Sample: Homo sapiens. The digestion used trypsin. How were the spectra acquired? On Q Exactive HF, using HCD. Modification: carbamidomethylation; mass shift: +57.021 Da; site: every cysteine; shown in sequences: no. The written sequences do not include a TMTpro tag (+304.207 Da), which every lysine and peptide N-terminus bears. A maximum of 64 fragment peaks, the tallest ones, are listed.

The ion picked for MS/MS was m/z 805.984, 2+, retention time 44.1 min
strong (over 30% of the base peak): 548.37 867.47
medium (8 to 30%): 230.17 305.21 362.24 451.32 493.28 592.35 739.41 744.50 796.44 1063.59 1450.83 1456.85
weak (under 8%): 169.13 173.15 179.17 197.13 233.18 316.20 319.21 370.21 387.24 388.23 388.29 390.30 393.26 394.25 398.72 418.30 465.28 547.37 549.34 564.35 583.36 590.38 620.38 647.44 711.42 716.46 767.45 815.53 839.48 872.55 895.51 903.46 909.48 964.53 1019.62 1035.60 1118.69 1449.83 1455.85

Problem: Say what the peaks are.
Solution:
451.32	y1
548.37	y2
647.44	y3
744.50	y4
815.53	y5
872.55	y6
1019.62	y7
1118.69	y8
362.24	b1
493.28	b2
592.35	b3
739.41	b4
796.44	b5
867.47	b6
964.53	b7
1063.59	b8
465.28	a2
564.35	a3
711.42	a4
839.48	a6
1035.60	a8
169.13	int(PV-CO)
197.13	int(PV)
305.21	cleaved tag

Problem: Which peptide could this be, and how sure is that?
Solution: GMVFGAPVPK [almost certain, 99%]

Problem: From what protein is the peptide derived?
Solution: Structural maintenance of chromosomes flexible hinge domain-containing protein 1 (SMCHD1, A6NHR9), residues 1888 to 1897.